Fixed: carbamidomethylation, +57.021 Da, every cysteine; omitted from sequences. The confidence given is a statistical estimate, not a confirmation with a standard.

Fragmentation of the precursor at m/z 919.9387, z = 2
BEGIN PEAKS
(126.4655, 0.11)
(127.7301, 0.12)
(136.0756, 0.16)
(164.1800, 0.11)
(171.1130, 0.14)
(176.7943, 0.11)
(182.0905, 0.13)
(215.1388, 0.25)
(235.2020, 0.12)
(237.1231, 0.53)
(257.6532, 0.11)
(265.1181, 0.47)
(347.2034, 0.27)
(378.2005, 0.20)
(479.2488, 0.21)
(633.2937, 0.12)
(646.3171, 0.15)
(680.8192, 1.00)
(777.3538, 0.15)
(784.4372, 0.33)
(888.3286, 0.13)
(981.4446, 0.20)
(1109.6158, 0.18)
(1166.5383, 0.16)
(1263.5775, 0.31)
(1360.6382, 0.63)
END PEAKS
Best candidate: TYITPPGQGFMPSDTAR (very strong)
Calculated mass: 1837.8669 Da | Precursor mass error: -2.2 ppm | Explained intensity: 71% | Cleavages seen: 8 of 16 | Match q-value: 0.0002 | Source protein: N(6)-L-threonylcarbamoyladenine synthase (OSGEP, A0A671VPK1) | Precursor neutral mass: 1837.863 Da | Order taken from the database: T1-Y2, P6-Q8, G9-F10, P12-D14, T15-R17
Assigned peaks: {"Y immonium": 136.0756, "internal-IT": 215.1388, "a2": 237.1231, "b2": 265.1181, "y3": 347.2034, "b3": 378.2005, "b4": 479.2488, "y6": 646.3171, "y13^2+": 680.8192, "y7": 777.3538, "y9": 981.4446, "y12": 1263.5775, "y13": 1360.6382}

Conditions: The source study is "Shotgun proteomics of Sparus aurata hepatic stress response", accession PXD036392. Species: Sparus aurata. Conditions of this sample: material: liver; trial: hypoxia; time: 48 h. Proteolysis: trypsin. MS used: Q Exactive.